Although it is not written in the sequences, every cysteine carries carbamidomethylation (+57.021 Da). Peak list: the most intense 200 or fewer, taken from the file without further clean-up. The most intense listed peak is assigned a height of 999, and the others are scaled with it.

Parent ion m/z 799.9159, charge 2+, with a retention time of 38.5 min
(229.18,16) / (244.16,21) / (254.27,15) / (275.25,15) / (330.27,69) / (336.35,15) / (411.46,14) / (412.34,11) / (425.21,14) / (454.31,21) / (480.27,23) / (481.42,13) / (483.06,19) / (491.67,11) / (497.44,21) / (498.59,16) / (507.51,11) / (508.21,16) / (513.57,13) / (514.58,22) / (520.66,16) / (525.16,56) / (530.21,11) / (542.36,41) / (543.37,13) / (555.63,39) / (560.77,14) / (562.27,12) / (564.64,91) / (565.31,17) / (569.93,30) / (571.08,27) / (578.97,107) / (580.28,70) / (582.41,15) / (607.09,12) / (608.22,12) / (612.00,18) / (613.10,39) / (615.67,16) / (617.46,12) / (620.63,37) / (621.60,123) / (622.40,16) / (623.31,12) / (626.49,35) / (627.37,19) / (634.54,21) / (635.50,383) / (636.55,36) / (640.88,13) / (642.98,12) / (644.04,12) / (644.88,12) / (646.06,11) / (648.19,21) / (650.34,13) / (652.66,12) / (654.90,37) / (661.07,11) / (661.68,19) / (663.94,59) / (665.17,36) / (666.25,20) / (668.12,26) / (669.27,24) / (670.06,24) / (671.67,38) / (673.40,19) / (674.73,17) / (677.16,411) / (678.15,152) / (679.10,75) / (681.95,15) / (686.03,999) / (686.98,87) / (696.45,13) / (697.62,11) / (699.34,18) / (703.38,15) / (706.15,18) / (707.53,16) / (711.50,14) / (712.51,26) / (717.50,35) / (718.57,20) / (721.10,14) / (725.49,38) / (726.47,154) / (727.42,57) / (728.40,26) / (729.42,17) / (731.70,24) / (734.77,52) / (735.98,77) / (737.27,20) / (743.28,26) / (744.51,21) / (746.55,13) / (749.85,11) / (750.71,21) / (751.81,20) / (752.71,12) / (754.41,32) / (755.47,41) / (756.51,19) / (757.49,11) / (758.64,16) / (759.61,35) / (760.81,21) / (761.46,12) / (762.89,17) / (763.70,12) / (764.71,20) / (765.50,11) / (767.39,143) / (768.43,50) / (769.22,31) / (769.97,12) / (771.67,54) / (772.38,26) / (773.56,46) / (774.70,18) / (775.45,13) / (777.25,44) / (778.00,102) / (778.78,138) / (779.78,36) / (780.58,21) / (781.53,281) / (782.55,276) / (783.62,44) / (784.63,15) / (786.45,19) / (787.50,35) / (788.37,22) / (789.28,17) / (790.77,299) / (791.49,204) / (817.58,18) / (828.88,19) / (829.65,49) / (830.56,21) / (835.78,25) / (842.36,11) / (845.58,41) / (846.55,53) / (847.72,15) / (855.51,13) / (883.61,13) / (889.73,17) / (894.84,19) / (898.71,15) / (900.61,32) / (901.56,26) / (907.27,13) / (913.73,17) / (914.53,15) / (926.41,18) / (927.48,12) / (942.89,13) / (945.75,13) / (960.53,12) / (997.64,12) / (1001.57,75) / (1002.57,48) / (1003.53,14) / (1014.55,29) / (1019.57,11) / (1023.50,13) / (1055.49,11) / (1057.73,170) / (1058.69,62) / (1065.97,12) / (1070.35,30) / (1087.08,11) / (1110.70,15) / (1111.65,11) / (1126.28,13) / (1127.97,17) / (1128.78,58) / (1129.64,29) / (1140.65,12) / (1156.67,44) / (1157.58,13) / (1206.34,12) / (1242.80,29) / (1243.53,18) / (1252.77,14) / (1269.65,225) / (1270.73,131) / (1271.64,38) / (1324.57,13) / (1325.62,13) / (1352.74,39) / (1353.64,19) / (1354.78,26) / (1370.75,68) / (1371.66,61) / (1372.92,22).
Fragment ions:
y3	330.27
y6	717.50
y7	845.58
y9	1057.73
y11	1242.80
y13++	735.98
b3	244.16
b6	542.36
b8	754.41
b11	1156.67
b11++	578.97
b12	1269.65
b12++	635.50
b13	1370.75
b13++	686.03
b5-NH3	454.31
b10-H2O	1001.57
b13-H2O	1352.74
b13-H2O++	677.16
precursor-H2O++	790.77
b6 M+1	543.37
y6 M+1	718.57
y9 M+1	1058.69
b11 M+1	1157.58
b12 M+1	1270.73
b13-H2O M+1	1353.64
b13 M+1	1371.66
Top candidate: GADINAPDKHHITPL (confidence 99%)
Modified residues: none; Matched intensity: 40%; Bond coverage: 9 of 14; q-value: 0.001; From protein: Myotrophin (Mtpn, P62774); Protein positions: 58-72; Neutral mass: 1597.817 Da; Cleavage: one end was not made by the enzyme; Order not shown by the fragments: G1-A2, N5-A6, P7-D8, P14-L15

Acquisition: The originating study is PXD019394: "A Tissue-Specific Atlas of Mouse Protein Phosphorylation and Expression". The material is from Mus musculus. Recorded for this sample: run type: fraction series; material: brain; extract: whole proteome, in-gel tryptic digest; fraction: 12. The protease here was trypsin. Instrument = LTQ Orbitrap; fragmentation = CID. Fragment tolerance: 0.5 m/z.